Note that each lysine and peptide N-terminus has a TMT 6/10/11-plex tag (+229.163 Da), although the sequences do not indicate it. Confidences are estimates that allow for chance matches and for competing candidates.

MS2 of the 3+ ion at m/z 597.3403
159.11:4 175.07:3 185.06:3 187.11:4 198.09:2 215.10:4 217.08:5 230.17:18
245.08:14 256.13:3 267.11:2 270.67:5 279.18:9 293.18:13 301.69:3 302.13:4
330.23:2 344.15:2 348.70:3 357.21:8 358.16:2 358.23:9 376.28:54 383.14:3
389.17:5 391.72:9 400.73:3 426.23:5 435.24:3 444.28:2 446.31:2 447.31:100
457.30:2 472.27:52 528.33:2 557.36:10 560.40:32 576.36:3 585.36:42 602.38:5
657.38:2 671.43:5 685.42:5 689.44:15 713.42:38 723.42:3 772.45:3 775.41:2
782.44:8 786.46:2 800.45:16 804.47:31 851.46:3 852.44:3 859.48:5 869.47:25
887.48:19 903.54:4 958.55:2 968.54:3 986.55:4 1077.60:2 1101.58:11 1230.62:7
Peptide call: QNLQSSVDELAK, probability 0.99
Calculated monoisotopic mass: 1788.9987 Da; Intensity explained: 85%; Bond coverage: 11 of 11; Taxon: Drosophila melanogaster; Order not fixed by the main ion series: none
Identified fragments: y2 at 447.31 | y1 at 376.28 | b2 at 472.27 | b3 at 585.36 | b4 at 713.42 | y3 at 560.40 | y5 at 804.47 | b6-H2O at 869.47 | b6 at 887.48 | intact tag at 230.17 | b5 at 800.45 | y4 at 689.44 | DE internal at 245.08 | b8 at 1101.58 | a3 at 557.36 | b1 at 358.23 | b5-H2O at 782.44 | b9 at 1230.62 | a4 at 685.42 | y4-H2O at 671.43 | a6 at 859.48 | DE-CO internal at 217.08 | SSVD internal at 389.17 | b7 at 986.55 | VD internal at 215.10 | SVD internal at 302.13 | y6 at 903.54 | SV internal at 187.11 | SV-CO internal at 159.11 | a5 at 772.45 | b7-H2O at 968.54 | SS internal at 175.07 | a7 at 958.55 | a2 at 444.28 | VDE internal at 344.15 | y8 at 1077.60 | y5-H2O at 786.46 | a1 at 330.23 | DEL internal at 358.16

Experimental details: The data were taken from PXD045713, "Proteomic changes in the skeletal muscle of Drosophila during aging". Biological source: Drosophila melanogaster. Recorded for this sample: run type: fraction series; strain: w1118; material: thorax (skeletal muscle), male; mixed conditions: age 1 week and 8 weeks; fraction: 12. Proteolytic enzyme: trypsin. The fragmentation method was HCD, and the measurements were made on Orbitrap Fusion.